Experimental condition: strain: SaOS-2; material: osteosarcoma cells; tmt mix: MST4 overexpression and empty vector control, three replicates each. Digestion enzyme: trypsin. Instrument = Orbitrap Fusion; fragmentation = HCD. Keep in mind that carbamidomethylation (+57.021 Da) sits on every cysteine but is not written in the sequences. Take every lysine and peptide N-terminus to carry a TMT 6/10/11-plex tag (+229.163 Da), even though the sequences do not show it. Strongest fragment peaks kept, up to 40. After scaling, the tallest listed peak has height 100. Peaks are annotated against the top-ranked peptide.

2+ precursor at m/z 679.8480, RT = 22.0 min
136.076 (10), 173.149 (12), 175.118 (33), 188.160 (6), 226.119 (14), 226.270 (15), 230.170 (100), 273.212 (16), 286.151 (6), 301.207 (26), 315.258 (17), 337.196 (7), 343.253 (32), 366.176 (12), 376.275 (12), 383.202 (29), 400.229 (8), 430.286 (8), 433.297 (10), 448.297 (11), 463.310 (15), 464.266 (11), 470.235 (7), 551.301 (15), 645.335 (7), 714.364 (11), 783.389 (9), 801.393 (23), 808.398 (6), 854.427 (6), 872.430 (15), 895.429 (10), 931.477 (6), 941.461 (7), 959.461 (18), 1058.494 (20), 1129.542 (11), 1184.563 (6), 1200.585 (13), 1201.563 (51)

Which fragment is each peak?
175.12 -> y1, 400.23 -> y3, 645.34 -> y6, 808.40 -> y7, 895.43 -> y8, 1058.49 -> y9, 301.21 -> b1, 464.27 -> b2, 551.30 -> b3, 714.36 -> b4, 801.39 -> b5, 872.43 -> b6, 959.46 -> b7, 1184.56 -> b9, 286.15 -> y2-17, 383.20 -> y3-17, 470.24 -> y4-17, 783.39 -> b5-18, 854.43 -> b6-18, 941.46 -> b7-18, 273.21 -> a1, 226.12 -> int PQ, 136.08 -> imm Y, 230.17 -> whole tag

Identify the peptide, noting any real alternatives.
AYSYSASPQR [confident, 99%]

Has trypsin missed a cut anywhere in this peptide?
Missed sites: 0.